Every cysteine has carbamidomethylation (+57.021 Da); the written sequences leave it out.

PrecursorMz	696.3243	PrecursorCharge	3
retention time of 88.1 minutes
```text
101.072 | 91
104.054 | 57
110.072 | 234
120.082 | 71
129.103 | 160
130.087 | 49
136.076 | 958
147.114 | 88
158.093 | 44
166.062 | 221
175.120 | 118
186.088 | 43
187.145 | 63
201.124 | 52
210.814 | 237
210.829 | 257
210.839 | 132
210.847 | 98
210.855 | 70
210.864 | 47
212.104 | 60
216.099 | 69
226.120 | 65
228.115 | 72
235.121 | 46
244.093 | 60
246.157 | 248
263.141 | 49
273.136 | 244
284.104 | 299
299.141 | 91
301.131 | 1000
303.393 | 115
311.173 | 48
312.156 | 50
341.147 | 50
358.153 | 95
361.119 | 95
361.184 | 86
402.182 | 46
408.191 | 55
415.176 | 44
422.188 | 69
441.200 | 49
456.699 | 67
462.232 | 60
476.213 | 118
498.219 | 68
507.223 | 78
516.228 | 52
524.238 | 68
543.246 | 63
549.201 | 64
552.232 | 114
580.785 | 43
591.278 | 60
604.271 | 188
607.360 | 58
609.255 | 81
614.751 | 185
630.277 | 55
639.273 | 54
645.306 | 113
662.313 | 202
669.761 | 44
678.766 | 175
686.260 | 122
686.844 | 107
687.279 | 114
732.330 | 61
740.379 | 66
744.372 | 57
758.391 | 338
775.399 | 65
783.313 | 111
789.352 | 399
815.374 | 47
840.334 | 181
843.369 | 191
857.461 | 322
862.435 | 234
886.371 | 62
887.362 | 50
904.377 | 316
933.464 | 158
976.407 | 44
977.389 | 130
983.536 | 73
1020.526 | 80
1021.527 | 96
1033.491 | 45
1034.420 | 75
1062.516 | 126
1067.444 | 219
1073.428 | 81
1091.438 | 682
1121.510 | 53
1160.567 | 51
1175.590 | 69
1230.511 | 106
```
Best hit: DKLCGAIVYYDGQQDDAR
Estimated confidence: 99%
PTMs: only the fixed ones
Calculated monoisotopic mass: 2085.9426 Da
Explained intensity: 32%
Order taken from the database: D1-A6
Identified fragments:
ion	m/z
imm Y	136.076
y7	789.352
b7	758.391
b8	857.461
y8	904.377
y2	246.157
y9	1067.444
y5	604.271
y4	476.213
y1	175.120
b6	645.306
y10	1230.511
b9 isotope	1021.527
y6-NH3 2+	358.153
imm Q	101.072
y3	361.184
b9	1020.526
b7-H2O	740.379
b2-H2O	226.120
y8-H2O	886.371
y6	732.330
int. LCGA	402.182
y1-NH3	158.093
Likely also present: QSLEASLAETEGR, charge 2, m/z 695.85; its peaks: b2 216.099, y4 462.232, y5 591.278, y6 662.313, y7 775.399, y8 862.435, y9 933.464, y10 1062.516, y11 1175.590

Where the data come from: The sample was prepared from Drosophila melanogaster. Protease: trypsin. The experiment used HCD for fragmentation.